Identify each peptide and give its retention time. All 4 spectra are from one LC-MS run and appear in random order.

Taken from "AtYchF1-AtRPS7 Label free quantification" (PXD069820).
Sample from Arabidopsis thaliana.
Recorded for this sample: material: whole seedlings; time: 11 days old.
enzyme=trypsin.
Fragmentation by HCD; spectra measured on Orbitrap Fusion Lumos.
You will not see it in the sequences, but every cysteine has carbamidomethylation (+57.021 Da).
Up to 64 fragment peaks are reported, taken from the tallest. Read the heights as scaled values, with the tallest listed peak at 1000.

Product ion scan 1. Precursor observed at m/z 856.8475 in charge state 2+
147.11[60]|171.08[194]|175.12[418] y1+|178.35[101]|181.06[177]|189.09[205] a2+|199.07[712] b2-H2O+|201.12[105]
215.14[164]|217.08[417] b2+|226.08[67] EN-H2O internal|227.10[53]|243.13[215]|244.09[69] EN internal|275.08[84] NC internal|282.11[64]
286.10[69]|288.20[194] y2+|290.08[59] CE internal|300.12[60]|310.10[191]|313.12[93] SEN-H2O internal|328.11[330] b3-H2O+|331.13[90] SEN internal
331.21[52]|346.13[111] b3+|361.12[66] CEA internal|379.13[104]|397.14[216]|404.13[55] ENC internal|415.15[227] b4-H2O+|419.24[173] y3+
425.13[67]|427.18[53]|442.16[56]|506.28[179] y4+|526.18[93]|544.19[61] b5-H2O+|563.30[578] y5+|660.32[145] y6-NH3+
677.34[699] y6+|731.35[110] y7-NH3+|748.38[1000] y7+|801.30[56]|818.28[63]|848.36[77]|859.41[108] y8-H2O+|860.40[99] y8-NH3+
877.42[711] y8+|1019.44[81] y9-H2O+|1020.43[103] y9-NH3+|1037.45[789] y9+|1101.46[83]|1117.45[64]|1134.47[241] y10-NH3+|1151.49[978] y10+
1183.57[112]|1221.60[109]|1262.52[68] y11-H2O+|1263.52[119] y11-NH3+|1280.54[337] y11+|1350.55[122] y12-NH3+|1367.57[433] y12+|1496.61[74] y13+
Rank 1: ESESENCEANGSMLR 99%
tR = 17.9 min

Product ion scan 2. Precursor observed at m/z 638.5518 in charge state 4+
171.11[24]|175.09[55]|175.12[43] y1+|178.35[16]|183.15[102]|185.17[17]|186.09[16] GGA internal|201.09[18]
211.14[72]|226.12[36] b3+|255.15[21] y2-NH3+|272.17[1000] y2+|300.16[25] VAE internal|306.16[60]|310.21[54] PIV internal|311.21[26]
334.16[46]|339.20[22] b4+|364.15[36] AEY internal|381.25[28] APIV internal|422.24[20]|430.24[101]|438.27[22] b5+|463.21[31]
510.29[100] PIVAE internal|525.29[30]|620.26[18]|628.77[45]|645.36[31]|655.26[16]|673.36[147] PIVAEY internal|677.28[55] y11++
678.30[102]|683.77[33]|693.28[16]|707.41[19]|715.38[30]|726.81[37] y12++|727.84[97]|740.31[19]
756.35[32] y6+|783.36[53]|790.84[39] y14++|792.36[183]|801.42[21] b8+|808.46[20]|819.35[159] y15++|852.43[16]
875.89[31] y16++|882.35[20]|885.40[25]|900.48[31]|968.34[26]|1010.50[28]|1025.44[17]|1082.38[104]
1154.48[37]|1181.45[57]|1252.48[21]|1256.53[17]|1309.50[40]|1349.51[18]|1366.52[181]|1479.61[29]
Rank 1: GAPIVAEYLGGAVNCDAHHMTDPR 99%
tR = 42.6 min

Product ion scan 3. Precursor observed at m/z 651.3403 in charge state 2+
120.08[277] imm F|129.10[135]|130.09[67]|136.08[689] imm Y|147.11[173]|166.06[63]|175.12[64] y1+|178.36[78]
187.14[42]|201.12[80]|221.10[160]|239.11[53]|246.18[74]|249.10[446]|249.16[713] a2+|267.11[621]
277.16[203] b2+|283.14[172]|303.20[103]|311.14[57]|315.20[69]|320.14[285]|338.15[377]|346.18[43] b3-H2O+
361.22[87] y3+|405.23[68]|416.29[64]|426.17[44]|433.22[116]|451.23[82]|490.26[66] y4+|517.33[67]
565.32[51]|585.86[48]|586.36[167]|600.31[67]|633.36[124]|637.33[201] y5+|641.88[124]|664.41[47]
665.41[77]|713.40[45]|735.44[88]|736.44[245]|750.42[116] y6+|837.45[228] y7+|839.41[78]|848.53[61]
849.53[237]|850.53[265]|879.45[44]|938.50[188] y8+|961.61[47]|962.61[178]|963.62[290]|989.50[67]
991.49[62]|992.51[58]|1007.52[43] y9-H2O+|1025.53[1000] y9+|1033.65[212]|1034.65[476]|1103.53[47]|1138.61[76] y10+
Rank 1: YLSTSLFESVR 99%
Likely also present: EHALLAFTLGVK, charge 2, m/z 649.88; its peaks: 147.11 [y1+], 246.18 [y2+], 267.11 [b2+], 303.20 [y3+], 338.15 [b3+], 416.29 [y4+], 451.23 [b4+], 517.33 [y5+], 664.41 [y6+], 735.44 [y7+], 848.53 [y8+], 961.61 [y9+]
tR = 46.3 min

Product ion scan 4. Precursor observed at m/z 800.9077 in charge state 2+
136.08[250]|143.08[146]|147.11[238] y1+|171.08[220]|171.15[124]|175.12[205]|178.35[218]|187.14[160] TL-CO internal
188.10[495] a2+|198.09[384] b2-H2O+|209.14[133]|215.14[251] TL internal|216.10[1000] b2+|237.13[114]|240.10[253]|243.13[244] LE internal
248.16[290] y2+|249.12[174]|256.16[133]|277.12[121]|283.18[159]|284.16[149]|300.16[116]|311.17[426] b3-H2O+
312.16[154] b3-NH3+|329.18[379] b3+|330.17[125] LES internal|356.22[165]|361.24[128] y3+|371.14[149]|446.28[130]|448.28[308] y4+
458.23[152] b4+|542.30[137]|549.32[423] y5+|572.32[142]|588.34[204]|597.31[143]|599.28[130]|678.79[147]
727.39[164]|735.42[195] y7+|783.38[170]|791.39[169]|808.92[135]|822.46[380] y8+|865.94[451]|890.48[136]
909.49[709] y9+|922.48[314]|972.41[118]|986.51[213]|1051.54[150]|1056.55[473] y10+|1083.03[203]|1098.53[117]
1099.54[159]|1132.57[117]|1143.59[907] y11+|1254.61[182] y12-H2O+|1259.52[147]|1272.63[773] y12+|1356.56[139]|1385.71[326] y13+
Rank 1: NTLESFSSSVTSITK 99%
tR = 43.8 min